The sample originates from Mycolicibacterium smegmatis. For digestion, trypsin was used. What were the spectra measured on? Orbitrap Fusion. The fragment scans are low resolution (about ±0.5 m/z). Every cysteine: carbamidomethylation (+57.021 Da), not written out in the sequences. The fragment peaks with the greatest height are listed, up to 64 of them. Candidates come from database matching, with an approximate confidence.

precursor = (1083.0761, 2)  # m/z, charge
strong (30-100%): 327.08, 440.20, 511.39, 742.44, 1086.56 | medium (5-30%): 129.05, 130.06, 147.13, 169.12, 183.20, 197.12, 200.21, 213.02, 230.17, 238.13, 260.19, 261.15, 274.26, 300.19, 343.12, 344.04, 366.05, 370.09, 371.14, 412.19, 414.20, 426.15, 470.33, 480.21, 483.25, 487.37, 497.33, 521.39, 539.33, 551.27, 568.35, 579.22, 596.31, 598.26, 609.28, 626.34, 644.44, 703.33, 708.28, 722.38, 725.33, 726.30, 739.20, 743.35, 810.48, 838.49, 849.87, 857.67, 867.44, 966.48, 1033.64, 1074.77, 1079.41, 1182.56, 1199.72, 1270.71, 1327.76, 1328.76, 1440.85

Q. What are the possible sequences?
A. VPDNLGELGALTQDPSANIIK
Confidence: 99%
Alternative assignments: none close

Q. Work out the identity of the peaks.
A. {"y1-H2O": 129.05, "y1": 147.13, "a2": 169.12, "b2": 197.12, "y2": 260.19, "b4": 426.15, "y4-NH3": 470.33, "y4": 487.37, "b5": 539.33, "a6": 568.35, "b6-NH3": 579.22, "b6": 596.31, "b7-NH3": 708.28, "b7": 725.33, "b7 M+1": 726.30, "y7": 742.44, "y7 M+1": 743.35, "a8": 810.48, "b8": 838.49, "a9": 867.44, "b10": 966.48, "y20(2+)": 1033.64, "y10": 1086.56, "y11": 1199.72, "y12": 1270.71, "y13": 1327.76, "y13 M+1": 1328.76, "y14": 1440.85}